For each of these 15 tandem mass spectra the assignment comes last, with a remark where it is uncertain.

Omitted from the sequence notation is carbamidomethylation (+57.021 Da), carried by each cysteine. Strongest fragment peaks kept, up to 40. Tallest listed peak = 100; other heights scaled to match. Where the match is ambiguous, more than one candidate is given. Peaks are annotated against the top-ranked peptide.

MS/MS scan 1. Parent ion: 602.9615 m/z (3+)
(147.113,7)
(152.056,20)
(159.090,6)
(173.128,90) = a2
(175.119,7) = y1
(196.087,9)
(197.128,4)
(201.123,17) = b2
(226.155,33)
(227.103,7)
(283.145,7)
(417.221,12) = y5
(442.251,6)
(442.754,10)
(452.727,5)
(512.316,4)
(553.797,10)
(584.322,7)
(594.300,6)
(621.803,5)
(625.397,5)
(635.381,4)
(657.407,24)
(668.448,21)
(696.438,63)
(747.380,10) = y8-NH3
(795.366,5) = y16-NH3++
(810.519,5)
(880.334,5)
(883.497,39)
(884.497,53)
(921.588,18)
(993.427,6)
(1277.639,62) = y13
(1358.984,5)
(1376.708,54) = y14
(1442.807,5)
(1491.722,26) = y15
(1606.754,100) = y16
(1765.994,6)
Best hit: SLDDVGDRQGFSLGAGGR (high, 90%)
PTMs: none
Formula: C74H119N25O28

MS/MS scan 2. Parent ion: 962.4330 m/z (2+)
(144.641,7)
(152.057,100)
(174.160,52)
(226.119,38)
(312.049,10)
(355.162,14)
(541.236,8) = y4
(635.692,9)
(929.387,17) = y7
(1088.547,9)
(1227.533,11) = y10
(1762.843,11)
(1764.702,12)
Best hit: VGDPQEANAICEVFCSK (low, 60%); else other (low, 40%)

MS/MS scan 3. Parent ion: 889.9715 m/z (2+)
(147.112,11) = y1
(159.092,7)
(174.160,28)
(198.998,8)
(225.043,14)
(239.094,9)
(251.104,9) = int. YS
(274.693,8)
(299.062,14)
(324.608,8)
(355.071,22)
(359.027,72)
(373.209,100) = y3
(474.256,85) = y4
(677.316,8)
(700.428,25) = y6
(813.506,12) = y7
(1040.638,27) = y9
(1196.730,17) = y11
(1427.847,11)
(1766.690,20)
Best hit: GMYSGSGVNILLITPEK (high, 90%)
PTMs: none
Formula: C79H131N19O25S

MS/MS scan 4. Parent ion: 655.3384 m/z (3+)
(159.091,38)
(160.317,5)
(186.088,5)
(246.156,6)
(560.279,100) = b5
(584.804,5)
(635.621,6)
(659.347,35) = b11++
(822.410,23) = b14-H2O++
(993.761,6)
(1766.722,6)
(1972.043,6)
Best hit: SLMDLLKQEKMSQEQR (low, 60%); else other (low, 40%)

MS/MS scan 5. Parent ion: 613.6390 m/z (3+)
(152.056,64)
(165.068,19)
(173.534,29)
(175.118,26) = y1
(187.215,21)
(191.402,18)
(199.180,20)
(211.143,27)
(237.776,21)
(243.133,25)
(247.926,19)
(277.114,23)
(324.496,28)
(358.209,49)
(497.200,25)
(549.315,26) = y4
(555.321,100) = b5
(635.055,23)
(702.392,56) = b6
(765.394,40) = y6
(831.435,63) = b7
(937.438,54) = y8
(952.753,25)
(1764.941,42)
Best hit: RADVLFEAGDSEQFVR (high, 90%)
PTMs: none
Formula: C80H123N23O27

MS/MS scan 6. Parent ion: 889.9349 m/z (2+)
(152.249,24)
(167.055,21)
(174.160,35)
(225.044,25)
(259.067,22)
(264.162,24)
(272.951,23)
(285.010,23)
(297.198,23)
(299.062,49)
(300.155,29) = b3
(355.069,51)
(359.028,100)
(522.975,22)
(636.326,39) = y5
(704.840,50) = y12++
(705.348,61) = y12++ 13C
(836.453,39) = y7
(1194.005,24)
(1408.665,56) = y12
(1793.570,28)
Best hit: IEGAPCSDISIFNVEK (high, 90%)
PTMs: only the fixed ones
Formula: C77H123N19O27S

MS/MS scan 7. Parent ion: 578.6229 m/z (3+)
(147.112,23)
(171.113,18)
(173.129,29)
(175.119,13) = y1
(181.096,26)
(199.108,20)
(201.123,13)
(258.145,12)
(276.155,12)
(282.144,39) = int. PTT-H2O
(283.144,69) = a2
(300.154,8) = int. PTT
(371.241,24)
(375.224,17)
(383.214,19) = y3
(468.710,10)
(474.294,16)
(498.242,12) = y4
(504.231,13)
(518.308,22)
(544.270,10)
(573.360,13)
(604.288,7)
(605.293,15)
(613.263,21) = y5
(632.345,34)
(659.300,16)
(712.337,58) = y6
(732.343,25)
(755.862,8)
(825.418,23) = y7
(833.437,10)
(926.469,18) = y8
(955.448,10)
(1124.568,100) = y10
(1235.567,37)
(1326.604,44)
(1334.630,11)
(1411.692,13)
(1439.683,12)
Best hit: FYPTTPTTIVDDHAR (very high, 99%)
PTMs: none
Formula: C78H116N20O25

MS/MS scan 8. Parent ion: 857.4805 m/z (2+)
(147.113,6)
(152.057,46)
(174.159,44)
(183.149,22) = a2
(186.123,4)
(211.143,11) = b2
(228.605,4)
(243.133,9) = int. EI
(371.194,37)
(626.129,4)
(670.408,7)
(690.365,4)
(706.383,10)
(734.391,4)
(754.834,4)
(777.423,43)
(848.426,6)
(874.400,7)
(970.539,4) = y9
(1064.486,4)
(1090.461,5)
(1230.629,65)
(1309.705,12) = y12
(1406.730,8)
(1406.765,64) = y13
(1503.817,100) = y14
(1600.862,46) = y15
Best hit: IPPPPEIEVNPAIATR (high, 90%)
PTMs: none
Formula: C78H128N20O23

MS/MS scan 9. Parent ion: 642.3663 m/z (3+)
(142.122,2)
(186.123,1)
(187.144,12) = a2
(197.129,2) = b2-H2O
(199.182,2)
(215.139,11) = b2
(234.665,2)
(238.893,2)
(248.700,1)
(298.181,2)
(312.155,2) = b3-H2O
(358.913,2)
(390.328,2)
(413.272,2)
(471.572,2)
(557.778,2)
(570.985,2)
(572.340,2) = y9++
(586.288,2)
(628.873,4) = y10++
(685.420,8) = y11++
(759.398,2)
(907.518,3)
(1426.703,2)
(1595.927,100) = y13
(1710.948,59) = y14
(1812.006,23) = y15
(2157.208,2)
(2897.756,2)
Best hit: ITDPEILENRFPVILR (high, 90%)
PTMs: none
Formula: C88H145N23O25

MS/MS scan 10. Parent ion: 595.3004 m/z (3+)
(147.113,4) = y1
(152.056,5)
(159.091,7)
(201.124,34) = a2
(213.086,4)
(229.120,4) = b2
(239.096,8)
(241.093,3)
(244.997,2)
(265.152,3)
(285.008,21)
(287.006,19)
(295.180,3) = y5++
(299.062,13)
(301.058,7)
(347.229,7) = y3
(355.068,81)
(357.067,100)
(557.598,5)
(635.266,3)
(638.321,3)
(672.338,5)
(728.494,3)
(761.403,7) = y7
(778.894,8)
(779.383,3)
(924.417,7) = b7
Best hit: DLYNRDFVGDIESLK (high, 90%)
PTMs: none
Formula: C79H122N20O27

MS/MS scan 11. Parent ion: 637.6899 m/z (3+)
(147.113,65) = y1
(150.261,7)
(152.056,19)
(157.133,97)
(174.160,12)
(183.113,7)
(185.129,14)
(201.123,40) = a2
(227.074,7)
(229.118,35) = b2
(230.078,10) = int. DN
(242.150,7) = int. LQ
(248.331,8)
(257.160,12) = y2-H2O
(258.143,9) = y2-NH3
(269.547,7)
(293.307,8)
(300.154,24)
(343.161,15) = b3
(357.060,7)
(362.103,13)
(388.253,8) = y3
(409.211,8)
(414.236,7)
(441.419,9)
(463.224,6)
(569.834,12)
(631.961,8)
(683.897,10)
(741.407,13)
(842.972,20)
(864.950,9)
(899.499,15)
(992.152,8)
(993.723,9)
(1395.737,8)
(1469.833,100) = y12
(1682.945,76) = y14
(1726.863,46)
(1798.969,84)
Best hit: IDNVVERIEVLQDLQK (high, 90%)
PTMs: none
Formula: C83H143N23O28

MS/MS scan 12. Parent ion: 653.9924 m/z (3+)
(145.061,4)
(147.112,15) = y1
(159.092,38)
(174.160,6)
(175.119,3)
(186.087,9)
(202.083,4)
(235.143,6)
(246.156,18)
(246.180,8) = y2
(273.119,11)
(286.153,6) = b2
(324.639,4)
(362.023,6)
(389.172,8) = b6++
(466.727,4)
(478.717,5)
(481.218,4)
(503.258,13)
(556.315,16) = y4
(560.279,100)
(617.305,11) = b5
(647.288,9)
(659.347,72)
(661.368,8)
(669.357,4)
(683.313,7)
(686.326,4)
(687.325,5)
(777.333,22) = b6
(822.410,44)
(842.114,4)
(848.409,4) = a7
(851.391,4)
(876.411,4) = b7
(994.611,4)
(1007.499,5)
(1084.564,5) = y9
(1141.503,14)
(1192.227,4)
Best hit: ERPAYCVSDNLVFYVK (high, 90%)
PTMs: only the fixed ones
Formula: C89H134N22O26S

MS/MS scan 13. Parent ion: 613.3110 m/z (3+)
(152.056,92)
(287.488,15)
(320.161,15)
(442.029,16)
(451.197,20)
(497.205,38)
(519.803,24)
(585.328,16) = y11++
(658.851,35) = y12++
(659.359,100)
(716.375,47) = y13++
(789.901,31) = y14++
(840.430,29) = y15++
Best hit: GTTFDFAIVQADRGSPR (high, 90%)
PTMs: none
Formula: C80H124N24O26

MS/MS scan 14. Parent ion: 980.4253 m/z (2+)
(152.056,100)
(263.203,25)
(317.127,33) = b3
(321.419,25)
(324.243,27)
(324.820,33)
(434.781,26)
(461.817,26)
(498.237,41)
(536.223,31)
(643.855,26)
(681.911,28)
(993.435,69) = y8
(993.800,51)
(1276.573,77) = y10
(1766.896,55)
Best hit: MANYGFPWPEMLSCEK (low, 60%); else other (low, 40%)

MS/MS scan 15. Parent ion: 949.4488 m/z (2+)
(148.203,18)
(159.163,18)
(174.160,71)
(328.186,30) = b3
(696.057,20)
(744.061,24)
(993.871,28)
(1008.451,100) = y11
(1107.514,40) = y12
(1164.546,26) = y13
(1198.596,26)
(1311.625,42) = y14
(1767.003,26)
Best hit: VDIVCFGVGSGGTCTGVGR (high, 90%)
PTMs: only the fixed ones
Formula: C78H128N24O27S2

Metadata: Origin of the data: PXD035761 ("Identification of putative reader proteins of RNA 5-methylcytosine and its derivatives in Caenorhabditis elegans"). The material is from Caenorhabditis elegans. Whole-worm lysate pulldown with biotinylated modified RNA baits; TCEP reduction, iodoacetamide alkylation, Lys-C/trypsin digestion, C18 desalting; nano RP-LC (50 cm EASY-Spray C18, 4 h gradient) on Q Exactive, DDA top-15 HCD; MaxQuant, iBAQ. Proteolytic enzyme: trypsin. MS instrument: Q Exactive. Where isotope peaks gave a fragment's charge, it was converted to its singly charged m/z.